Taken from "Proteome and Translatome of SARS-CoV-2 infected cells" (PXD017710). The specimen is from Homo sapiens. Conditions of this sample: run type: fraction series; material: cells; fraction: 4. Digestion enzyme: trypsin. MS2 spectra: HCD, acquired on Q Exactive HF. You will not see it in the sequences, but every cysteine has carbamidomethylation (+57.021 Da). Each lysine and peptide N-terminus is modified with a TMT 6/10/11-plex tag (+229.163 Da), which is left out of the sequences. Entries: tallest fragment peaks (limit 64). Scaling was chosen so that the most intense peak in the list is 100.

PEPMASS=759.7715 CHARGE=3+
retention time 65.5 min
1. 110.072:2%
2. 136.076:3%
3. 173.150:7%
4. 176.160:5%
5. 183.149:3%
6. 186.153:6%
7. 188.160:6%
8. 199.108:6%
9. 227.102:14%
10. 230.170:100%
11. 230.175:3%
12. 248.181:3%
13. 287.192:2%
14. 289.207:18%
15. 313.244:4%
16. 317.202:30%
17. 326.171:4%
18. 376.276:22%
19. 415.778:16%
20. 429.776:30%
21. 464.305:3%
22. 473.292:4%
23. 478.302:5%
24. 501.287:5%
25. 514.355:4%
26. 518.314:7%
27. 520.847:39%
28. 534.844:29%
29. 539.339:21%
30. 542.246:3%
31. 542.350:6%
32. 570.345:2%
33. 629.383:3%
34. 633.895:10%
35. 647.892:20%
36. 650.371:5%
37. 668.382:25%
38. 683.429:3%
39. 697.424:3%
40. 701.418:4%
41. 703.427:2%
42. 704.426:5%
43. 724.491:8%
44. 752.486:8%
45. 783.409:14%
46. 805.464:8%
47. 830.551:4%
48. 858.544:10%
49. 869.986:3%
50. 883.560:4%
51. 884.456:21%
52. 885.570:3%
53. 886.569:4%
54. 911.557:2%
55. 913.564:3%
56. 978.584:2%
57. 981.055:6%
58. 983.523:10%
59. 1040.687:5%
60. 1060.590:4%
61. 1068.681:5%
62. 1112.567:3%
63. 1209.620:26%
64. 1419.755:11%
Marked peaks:
immonium Y	136.076
internal-PE-CO	199.108
internal-PE	227.102
tag ion	230.170
a1	289.207
b1	317.202
internal-PEV	326.171
y1	376.276
b4++	429.776
a3	473.292
b5++	478.302
b3	501.287
b6++	534.844
y2	539.339
internal-PEVTD	542.246
internal-PSK	542.350
b8++	647.892
y3-H2O	650.371
y3	668.382
b9++	697.424
internal-PSKPL	752.486
y4	783.409
b11++	805.464
a4	830.551
b4	858.544
b12++	869.986
y5	884.456
y13++	981.055
y6	983.523
a6	1040.687
b6	1068.681
y7	1112.567
y8	1209.620
y10	1419.755
Peptide matches:
1. SPSKPLPEVTDEYK, probability 0.99
PTMs: only the fixed ones; Elemental formula: C95[13C]12H172N19[15N]3O31; Monoisotopic mass: 2276.2872 Da; Bond coverage: 12 of 13; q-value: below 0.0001; Species: Homo sapiens; Neutral mass: 2276.293 Da; Residues whose order the peaks leave open: P2-S3